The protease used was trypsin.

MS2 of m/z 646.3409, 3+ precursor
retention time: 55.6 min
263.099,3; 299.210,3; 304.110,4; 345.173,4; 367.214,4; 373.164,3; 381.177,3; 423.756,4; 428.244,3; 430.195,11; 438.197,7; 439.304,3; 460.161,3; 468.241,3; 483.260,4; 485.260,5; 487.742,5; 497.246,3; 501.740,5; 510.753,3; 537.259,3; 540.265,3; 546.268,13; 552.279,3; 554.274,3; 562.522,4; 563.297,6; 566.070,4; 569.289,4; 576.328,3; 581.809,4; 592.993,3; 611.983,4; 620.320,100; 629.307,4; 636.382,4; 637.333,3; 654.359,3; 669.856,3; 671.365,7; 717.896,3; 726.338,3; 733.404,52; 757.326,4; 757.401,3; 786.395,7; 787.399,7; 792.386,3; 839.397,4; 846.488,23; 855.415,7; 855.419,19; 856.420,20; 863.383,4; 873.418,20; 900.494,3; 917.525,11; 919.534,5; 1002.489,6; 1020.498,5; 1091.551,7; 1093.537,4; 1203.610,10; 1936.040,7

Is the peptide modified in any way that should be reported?
No, there is none to report.

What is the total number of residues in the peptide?
It has 18 residues.

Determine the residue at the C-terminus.
It is lysine (K).

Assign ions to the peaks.
* 304.11 = int(DST)
* 367.21 = y7^2
* 423.76 = y8^2
* 468.24 = b4-NH3
* 485.26 = b4
* 501.74 = b9-H2O^2
* 510.75 = b9^2
* 537.26 = b10-H2O^2
* 546.27 = b10^2
* 563.30 = y5
* 576.33 = y11^2
* 620.32 = y6
* 654.36 = b6-NH3
* 671.37 = b6
* 733.40 = y7
* 786.40 = b7
* 846.49 = y8
* 855.42 = b8-H2O
* 855.42 = y16^2
* 856.42 = b8-NH3
* 873.42 = b8
* 900.49 = y9-NH3
* 917.53 = y9
* 1002.49 = b9-H2O
* 1020.50 = b9
* 1091.55 = b10

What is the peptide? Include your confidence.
{"KVQESVDSFAILGDSTLK": "firm"}

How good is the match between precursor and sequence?
Calculation gives m/z 646.3457, hence an error of -7.5 ppm.

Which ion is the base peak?
m/z 620.320 is due to y6, that is, the last 6 residues (GDSTLK), charge 1+.

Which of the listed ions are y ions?
y5, y6, y7, y8, y9, y11 and y16.

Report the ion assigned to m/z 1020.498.
The peak at m/z 1020.498 belongs to b9, i.e. the first 9 residues (KVQESVDSF), charge 1+.